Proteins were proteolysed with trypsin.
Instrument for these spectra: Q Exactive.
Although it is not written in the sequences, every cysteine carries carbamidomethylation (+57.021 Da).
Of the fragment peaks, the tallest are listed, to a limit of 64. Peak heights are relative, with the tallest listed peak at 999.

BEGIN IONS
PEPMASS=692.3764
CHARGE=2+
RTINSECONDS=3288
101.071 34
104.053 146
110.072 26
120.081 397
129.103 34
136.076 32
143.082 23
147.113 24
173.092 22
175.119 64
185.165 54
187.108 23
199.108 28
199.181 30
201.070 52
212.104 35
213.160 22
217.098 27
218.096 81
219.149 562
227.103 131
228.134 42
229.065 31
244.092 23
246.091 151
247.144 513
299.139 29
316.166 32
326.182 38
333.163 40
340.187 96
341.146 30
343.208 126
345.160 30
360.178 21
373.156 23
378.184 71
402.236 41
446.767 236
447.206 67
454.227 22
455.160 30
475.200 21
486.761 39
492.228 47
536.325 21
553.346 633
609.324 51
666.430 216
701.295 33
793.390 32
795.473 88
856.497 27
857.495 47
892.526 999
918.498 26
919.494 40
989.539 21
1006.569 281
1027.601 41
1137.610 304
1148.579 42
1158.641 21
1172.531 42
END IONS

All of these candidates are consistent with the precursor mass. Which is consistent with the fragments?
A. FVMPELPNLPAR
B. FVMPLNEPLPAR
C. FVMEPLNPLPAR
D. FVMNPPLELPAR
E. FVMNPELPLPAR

Selected: E, FVMNPELPLPAR. Matched fragment ions of the b and y series: 6 for A, 7 for B, 7 for C, 10 for D and 12 for E.

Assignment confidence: 99%
Matched peaks: y1 = 175.119, y3 = 343.208, y5 = 553.346, y6 = 666.430, y7 = 795.473, y8 = 892.526, y8^2+ = 446.767, y9 = 1006.569, y10 = 1137.610, b2 = 247.144, b3 = 378.184, b4 = 492.228, y3-17 = 326.182, y5-17 = 536.325, y9-17 = 989.539, b3-18 = 360.178, b4-17 = 475.200, b6-17 = 701.295, a2 = 219.149, int PE-28 = 199.108, int NP = 212.104, int MN-28 = 218.096, int PE = 227.103, int MN = 246.091, int PEL = 340.187, int NPE = 341.146, int VMN = 345.160, int NPEL = 454.227, imm. M = 104.053, imm. F = 120.081